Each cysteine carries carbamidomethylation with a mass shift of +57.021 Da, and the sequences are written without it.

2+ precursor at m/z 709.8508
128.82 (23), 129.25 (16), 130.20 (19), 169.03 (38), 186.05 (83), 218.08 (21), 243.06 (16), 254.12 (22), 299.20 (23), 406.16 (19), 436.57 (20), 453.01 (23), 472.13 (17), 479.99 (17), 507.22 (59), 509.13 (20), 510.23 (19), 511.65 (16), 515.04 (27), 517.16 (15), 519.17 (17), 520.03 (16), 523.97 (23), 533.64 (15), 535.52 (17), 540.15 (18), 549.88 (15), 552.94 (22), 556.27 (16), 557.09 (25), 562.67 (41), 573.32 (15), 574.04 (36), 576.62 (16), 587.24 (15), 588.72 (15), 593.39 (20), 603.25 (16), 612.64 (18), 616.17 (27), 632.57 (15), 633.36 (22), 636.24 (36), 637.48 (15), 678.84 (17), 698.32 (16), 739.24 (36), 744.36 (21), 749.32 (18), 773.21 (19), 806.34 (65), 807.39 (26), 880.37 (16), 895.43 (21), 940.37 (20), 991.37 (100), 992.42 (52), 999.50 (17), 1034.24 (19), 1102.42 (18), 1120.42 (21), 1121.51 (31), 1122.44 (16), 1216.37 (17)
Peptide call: GQIEGQGLETGMAK, near certain
Intensity explained: 38%; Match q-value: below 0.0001; Protein match: Elongation factor G 1 (fusA1, Q118Z3); Protein positions: 625-638; Order not fixed by the main ion series: G1-Q2, G5-Q6, G11-M12, A13-K14
Ion assignments: 169.03 (b2-17) | 186.05 (b2) | 218.08 (y2) | 299.20 (b3) | 406.16 (y4) | 507.22 (y5) | 636.24 (y6) | 749.32 (y7) | 806.34 (y8) | 807.39 (y8+i) | 895.43 (b9-17) | 991.37 (y10) | 992.42 (y10+i) | 1102.42 (y11-18) | 1120.42 (y11)

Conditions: The biological source of the sample is Trichodesmium erythraeum IMS101. Conditions of this sample: strain: IMS101. The protease here was trypsin. Measurements were performed with Orbitrap Fusion as the instrument. Expect fragment mass errors of up to 0.5 m/z.